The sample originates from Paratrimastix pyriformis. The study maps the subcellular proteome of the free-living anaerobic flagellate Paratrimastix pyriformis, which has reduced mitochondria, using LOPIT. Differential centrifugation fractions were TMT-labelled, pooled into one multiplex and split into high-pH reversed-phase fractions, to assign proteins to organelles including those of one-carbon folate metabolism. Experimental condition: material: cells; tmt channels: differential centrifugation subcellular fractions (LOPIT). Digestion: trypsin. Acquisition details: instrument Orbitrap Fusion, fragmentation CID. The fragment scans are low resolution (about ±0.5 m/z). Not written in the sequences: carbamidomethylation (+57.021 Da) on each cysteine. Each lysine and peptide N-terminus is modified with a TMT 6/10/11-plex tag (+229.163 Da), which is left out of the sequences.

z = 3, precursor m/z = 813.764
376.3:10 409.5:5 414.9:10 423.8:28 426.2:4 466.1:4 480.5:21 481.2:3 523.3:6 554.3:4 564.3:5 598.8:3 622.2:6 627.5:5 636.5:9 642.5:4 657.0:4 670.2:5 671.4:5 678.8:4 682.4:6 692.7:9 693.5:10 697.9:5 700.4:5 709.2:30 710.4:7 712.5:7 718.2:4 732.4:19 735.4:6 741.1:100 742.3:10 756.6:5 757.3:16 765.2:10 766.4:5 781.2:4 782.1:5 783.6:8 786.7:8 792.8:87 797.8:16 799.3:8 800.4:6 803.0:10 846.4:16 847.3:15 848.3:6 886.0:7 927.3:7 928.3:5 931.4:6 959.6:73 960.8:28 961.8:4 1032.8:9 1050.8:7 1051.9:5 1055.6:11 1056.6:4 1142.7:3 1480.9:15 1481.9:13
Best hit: AASYSHIPASGIQQEM[Oxidation]FK - very high
Intensity explained: 57%
Precursor neutral mass: 2438.270 Da
Order taken from the database: A1-Y4, P8-A9, S10-G11, E15-M16
Fragment annotation: y1 +K = 376.3, y2 +F = 523.3, y4 +EM[Oxidation] = 799.3, y6 +QQ = 1055.6, y9++ +SGI = 657.0, y11 +PA = 1480.9, y11++ = 741.1, y12++ +I = 797.8, b4 = 622.2, b5 +S = 709.2, b6 +H = 846.4, b6++ = 423.8, b7 +I = 959.6, b7++ = 480.5, b9++ +PA = 564.3, b11++ +SG = 636.5, b13++ +IQ = 757.3, b17++ = 1032.8, b6-H2O++ = 414.9, y10++ or b12++ = 692.7, b5 M+1 = 710.4, b7 M+1 = 960.8, y11 M+1 = 1481.9